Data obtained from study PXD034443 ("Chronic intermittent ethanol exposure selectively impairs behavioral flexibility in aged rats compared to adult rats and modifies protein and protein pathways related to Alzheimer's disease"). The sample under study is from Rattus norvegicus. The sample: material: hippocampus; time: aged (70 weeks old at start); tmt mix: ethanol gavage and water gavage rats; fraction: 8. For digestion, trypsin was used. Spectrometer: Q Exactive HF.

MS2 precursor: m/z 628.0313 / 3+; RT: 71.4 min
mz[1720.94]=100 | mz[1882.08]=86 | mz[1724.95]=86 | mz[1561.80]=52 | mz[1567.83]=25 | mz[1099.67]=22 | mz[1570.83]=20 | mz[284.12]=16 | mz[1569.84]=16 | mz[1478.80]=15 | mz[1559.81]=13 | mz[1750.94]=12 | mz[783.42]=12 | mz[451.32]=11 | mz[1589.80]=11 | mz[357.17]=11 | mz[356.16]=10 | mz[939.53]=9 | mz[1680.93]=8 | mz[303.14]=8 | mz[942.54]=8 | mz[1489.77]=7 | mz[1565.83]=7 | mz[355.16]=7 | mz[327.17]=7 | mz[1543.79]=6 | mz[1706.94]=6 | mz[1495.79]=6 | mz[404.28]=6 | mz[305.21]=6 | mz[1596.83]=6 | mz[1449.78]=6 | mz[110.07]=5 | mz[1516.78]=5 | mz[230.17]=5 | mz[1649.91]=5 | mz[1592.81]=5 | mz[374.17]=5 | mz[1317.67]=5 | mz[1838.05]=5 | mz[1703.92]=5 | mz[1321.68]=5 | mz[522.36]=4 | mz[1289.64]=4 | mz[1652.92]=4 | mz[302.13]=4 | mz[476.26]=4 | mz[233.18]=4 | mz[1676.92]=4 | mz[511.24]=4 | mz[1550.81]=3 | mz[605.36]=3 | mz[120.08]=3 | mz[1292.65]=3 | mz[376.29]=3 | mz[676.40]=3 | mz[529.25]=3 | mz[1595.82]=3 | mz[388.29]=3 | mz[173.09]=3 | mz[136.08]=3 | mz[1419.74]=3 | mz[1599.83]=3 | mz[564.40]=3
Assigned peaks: no assignments
Best hit: not identified